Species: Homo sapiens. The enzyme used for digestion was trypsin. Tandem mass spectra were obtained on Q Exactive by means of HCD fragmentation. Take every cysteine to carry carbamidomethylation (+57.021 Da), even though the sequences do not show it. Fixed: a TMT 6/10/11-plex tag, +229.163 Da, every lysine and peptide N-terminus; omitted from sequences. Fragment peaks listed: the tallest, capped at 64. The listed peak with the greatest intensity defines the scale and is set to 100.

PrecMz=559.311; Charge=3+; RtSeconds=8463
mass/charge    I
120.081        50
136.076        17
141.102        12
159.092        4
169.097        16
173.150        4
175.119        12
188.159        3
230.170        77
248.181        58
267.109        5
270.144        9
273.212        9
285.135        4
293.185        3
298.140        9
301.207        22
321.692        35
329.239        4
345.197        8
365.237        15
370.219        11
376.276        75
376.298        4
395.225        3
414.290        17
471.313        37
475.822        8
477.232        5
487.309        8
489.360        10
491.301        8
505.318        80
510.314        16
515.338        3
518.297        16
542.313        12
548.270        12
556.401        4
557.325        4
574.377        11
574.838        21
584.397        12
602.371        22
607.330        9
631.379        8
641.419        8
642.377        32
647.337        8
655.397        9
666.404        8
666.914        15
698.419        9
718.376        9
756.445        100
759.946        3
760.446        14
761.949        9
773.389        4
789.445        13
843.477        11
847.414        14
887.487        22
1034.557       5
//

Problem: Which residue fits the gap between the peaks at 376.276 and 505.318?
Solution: They sit 129.042 apart, and that matches glutamate (E) (residue mass 129.043).

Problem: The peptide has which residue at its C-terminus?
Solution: Lysine, written K.

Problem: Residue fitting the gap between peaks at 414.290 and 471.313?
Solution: Difference 57.023, in line with glycine (G) (residue mass 57.021).

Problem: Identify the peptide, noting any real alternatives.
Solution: AIGIGDMFHEK
Reliability: very high

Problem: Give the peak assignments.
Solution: y1 +K = 376.276, y2 +E = 505.318, y3 +H = 642.377, y3²⁺ = 321.692, y4 +F = 789.445, y4²⁺ = 395.225, b1 +A = 301.207, b2 +I = 414.290, b3 +G = 471.313, b4 +I = 584.397, b5 +G = 641.419, b6 +D = 756.445, b7 +M = 887.487, b8 +F = 1034.557, y2-H2O = 487.309, a1 = 273.212, a4 = 556.401, internal HE = 267.109, internal FH = 285.135, imm F = 120.081, tag ion = 230.170

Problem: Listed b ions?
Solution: b1, b2, b3, b4, b5, b6, b7 and b8.

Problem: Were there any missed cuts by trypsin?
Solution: Zero.

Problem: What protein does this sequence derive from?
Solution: Collagen alpha-2(VI) chain (COL6A2, P12110), residues 756 to 766.

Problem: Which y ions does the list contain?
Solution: y1, y2, y3 and y4.